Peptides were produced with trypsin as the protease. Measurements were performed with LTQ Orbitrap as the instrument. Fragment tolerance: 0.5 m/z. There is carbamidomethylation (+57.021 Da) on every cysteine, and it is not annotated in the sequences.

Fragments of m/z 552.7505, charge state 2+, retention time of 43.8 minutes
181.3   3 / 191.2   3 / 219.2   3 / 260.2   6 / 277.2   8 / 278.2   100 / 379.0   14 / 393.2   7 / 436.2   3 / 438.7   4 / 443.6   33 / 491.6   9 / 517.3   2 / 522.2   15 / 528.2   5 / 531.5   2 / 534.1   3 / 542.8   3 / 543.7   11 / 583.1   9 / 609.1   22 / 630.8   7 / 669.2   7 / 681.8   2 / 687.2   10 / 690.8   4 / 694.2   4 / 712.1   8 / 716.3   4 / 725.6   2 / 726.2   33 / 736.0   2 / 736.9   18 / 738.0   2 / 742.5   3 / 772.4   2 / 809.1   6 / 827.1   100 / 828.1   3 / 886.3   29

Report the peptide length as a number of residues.
Number of residues: 9.

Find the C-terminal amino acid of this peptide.
Arginine (R)

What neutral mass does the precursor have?
Evaluating 2 × (m/z − 1.00728) gives 1103.486 Da.

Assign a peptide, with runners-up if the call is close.
AFCGFEDPR(+6) (confidence 99%)

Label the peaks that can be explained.
b7 at 827.1, y2 at 278.2, y6 at 726.2, y7 2+ at 443.6, y7 at 886.3, y4 at 522.2, b3 at 379.0, parent-H2O 2+ at 543.7, b5 at 583.1, b6 at 712.1, y5 at 669.2, y3 at 393.2, y2-H2O at 260.2, b6-H2O at 694.2, b7 iso1 at 828.1, b4 at 436.2, y8 2+ at 517.3

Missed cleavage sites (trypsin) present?
No site was missed.